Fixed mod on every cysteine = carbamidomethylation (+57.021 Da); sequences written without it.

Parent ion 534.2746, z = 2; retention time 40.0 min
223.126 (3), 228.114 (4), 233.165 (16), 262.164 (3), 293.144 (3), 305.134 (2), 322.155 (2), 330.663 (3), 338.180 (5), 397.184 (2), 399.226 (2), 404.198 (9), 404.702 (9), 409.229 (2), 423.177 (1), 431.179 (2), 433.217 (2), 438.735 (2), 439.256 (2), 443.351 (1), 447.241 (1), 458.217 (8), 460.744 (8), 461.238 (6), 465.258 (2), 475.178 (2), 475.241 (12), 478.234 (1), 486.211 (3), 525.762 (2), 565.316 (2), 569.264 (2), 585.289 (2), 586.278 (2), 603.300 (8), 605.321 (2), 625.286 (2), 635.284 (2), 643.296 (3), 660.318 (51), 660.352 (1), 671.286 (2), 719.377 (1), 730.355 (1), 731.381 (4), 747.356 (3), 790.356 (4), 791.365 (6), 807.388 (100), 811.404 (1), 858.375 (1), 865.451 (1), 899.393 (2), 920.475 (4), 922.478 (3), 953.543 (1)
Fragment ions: 338.18 = y(2) +YR, 475.24 = y(3) +H, 603.30 = y(4) +Q, 660.32 = y(5) +G, 330.66 = y(5)^2, 807.39 = y(6) +F, 404.20 = y(6)^2, 920.48 = y(7) +L, 460.74 = y(7)^2, 465.26 = b(4), 730.36 = b(6) +QH, 458.22 = y(3)-NH3, 585.29 = y(4)-H2O, 586.28 = y(4)-NH3, 643.30 = y(5)-NH3, 322.16 = y(5)-NH3^2, 790.36 = y(6)-NH3, 447.24 = b(4)-H2O, 233.17 = a(2), 525.76 = precursor-NH3^2, 486.21 = internal-GQHY, 404.70 = y(6)^2 iso1
Proposed peptide: FLFGQHYR, 99%
Modifications: none | Elemental formula: C52H70N14O11 | Error: -0.2 ppm | Explained intensity: 76% | Cleavages seen: 6 of 7 | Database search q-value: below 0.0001 | Observed mass: 1066.535 Da

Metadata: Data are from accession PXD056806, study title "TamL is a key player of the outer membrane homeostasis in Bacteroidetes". The sample comes from Flavobacterium johnsoniae. Conditions of this sample: medium: CYE medium. Proteolysis: trypsin. The spectra were recorded on timsTOF Pro.